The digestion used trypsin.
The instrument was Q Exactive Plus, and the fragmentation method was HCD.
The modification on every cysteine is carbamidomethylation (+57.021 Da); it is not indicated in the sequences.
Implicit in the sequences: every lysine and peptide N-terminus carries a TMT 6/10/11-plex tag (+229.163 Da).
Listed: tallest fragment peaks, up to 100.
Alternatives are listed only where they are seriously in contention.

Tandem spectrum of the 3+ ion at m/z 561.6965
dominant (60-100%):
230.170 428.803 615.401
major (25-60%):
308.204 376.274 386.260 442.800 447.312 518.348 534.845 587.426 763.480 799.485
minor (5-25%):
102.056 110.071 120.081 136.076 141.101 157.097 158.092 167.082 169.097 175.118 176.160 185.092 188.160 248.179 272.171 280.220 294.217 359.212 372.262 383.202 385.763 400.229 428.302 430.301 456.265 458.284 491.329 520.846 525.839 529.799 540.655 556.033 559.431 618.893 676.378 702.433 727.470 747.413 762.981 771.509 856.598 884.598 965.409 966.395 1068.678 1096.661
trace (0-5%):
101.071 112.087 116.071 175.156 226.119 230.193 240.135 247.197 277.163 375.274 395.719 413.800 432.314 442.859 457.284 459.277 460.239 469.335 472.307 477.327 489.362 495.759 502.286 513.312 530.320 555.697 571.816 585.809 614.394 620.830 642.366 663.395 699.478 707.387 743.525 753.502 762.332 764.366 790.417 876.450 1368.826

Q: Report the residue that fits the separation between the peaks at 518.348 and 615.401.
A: Peak-to-peak difference 97.053; matches proline (P), residue mass 97.053.

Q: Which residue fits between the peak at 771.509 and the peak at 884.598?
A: Taking the difference yields 113.089, in agreement with leucine or isoleucine (L/I), residue mass 113.084.

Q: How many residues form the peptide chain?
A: 10 residues.

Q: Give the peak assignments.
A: {"141.101": "int. PA-CO", "157.097": "int. PS-CO", "167.082": "int. PS-H2O", "169.097": "int. PA", "185.092": "int. PS", "230.170": "tag ion", "240.135": "int. PAA", "294.217": "b1++", "308.204": "y4++", "376.274": "y1", "386.260": "b3++", "442.800": "b4++", "447.312": "y2", "491.329": "b5++", "518.348": "y3", "525.839": "b6-H2O++", "534.845": "b6++", "555.697": "precursor-H2O+++", "556.033": "precursor-H2O+++ M+1", "559.431": "a1", "587.426": "b1", "615.401": "y4", "618.893": "b8++", "702.433": "y5", "753.502": "b3-H2O", "771.509": "b3", "799.485": "y6", "856.598": "a4", "884.598": "b4", "1068.678": "b6", "1096.661": "y9"}

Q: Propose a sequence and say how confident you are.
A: KPSLPSPAAK (confidence 99%)

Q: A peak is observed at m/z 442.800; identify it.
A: Ion b4++ is the peak at m/z 442.800: the first 4 residues (KPSL), charge 2+.